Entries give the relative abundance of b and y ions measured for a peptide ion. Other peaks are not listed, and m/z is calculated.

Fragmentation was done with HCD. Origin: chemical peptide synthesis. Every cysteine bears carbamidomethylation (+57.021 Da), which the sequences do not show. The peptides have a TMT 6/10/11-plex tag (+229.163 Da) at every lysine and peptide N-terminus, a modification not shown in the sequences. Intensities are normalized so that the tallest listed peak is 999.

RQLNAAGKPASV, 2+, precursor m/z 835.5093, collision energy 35
373.208 120 y4
386.271 280 b1
514.330 40 b2
627.414 120 b3
649.409 999 b8^2
697.935 80 b9^2
730.466 80 y5
733.454 280 b10^2
741.457 80 b4
776.970 240 b11^2
787.488 120 y6
812.494 120 b5
858.525 80 y7
883.531 40 b6
929.562 80 y8
940.553 120 b7
1043.605 40 y9
1284.747 80 y11
1297.810 40 b8

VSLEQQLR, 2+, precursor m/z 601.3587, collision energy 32
175.119 719 y1
288.203 70 y2
329.239 549 b1
393.727 140 y6^2
416.271 250 b2
529.355 370 b3
544.320 519 y4
658.397 849 b4
673.363 120 y5
786.456 569 b5
873.479 999 y7
914.514 609 b6
1027.599 310 b7

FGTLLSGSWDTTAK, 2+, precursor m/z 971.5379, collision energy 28
376.276 390 y1
377.239 270 b1
434.260 110 b2
447.313 190 y2
535.308 280 b3
548.361 170 y3
648.392 480 b4
649.408 999 y4
761.476 569 b5
764.435 200 y5
848.508 360 b6
905.529 100 b7
950.514 150 y6
992.561 160 b8
1037.547 100 y7
1094.568 340 y8
1178.641 70 b9
1181.600 539 y9
1293.668 629 b10
1294.684 500 y10
1394.715 70 b11
1407.768 120 y11
1495.763 50 b12
1565.837 110 y13
1566.800 140 b13

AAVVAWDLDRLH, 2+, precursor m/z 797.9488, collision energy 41
156.077 999 y1
269.161 160 y2
301.207 470 b1
372.244 779 b2
425.262 390 y3
471.313 669 b3
570.381 609 b4
641.418 529 b5
653.373 450 y5
663.872 120 b10^2
827.498 50 b6
942.525 270 b7
954.479 110 y7
1025.516 70 y8
1124.585 80 y9
1170.636 80 b9
1294.690 90 y11

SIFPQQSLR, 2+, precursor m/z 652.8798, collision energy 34
175.119 629 y1
288.203 90 y2
317.202 480 b1
375.235 50 y3
430.286 619 b2
503.294 50 y4
577.355 999 b3
674.407 30 b4
728.405 470 y6
802.466 210 b5
875.473 340 y7
930.525 100 b6
988.557 160 y8
1017.557 90 b7
1130.641 100 b8

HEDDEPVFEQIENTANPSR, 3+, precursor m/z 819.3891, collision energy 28
175.119 70 y1
262.151 30 y2
359.204 669 y3
363.666 140 b4^2
367.229 40 b1
428.188 120 b5^2
473.247 360 y4
476.714 999 b6^2
496.272 40 b2
501.254 20 y9^2
526.248 569 b7^2
544.284 250 y5
565.283 20 y10^2
599.783 240 b8^2
611.299 70 b3
645.331 160 y6
664.304 390 b9^2
703.339 10 y12^2
726.326 160 b4
728.333 509 b10^2
759.374 380 y7
784.875 160 b11^2
801.400 20 y14^2
849.396 80 b12^2
855.368 500 b5
888.417 739 y8
906.418 40 b13^2
952.421 30 b6
956.942 70 b14^2
1001.501 310 y9
1049.482 20 b16^2
1051.489 559 b7
1129.560 150 y10
1198.558 150 b8
1258.602 90 y11
1327.600 160 b9
1405.671 90 y12
1455.659 60 b10
1568.743 20 b11